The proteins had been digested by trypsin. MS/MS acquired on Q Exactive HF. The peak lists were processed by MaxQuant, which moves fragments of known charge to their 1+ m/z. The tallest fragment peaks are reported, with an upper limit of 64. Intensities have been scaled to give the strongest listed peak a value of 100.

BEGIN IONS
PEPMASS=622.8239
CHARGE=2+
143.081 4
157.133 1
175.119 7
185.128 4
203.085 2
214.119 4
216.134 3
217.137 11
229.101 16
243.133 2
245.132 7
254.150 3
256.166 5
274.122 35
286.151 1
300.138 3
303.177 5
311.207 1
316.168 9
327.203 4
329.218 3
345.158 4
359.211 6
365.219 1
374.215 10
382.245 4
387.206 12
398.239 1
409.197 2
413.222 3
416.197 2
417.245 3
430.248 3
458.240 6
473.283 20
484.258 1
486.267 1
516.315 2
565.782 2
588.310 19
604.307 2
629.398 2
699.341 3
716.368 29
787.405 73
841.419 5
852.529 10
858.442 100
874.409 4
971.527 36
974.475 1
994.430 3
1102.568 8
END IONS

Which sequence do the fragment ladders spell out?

Converting the precursor at m/z 622.8239 (2+) to neutral mass gives 1243.633 Da.

y series, C-terminal residue first, counted from water plus a proton (19.018):
y1 175.119: +156.101 = R
y2 303.177: +128.058 = Q
y3 374.215: +71.038 = A
y4 473.283: +99.068 = V
y5 588.310: +115.027 = D
y6 716.368: +128.058 = Q
y7 787.405: +71.037 = A
y8 858.442: +71.037 = A
y9 971.527: +113.085 = L/I
y10 1102.568: +131.041 = M
Going from the last y ion to the whole peptide (MH+): 142.07 = tentatively A + A

Here is the b series, read from the N-terminus and starting from a proton (1.007):
b2 143.081: +142.074 = tentatively A + A
b3 274.122: +131.041 = M
b4 387.206: +113.084 = L/I
b5 458.240: +71.034 = A

Putting the steps together: <142.074>MLAAQDVAQR. This is not a full sequence. L = Leu or Ile.

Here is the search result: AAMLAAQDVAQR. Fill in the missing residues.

142.074: AA, 142.074 by calculation
Calculated mass 1243.634 Da; observed 1243.633 Da.

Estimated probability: 99%
Fragment annotation:
ion	m/z
y8	858.44
y7	787.41
y9	971.53
b3	274.12
y6	716.37
y4	473.28
y5	588.31
b4	387.21
internal ML-CO	217.14
y3	374.22
internal AML	316.17
y10	1102.57
internal ML	245.13
y1	175.12
b5	458.24
a4	359.21
internal LAA	256.17
y8-NH3	841.42
y2	303.18
internal LA	185.13
b2	143.08
a5	430.25
y6-NH3	699.34
internal AM	203.09
y9²⁺	486.27
y2-NH3	286.15
internal LA-CO	157.13